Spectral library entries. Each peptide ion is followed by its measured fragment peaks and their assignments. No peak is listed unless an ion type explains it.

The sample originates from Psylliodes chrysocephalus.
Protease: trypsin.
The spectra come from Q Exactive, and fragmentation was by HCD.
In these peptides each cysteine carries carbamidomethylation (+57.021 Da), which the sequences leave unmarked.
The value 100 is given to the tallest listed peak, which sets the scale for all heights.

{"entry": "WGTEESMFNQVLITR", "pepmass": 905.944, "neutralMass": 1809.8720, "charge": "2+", "mass": [1624.7958, 1567.7743, 1466.7306, 1337.6881, 1208.6449, 1121.6128, 990.5730, 897.4326, 896.9404, 843.5048, 729.4666, 601.4038, 585.2291, 502.3342, 474.1988, 456.1880, 389.2502, 345.1552, 276.1665, 244.1083, 231.0972, 203.1025, 175.1212, 159.0914], "I": [25, 11, 31, 57, 100, 54, 88, 18, 10, 57, 22, 26, 12, 58, 11, 15, 50, 28, 57, 31, 18, 18, 17, 58], "assignment": ["y14", "y13", "y12", "y11", "y10", "y9", "y8", "p-NH3^2+", "p-H2O^2+", "y7", "y6", "y5", "b5-H2O", "y4", "b4", "b4-H2O", "y3", "b3", "y2", "b2", "int. TE", "int. TE-CO", "y1", "imm W"]}
Conf.: 99%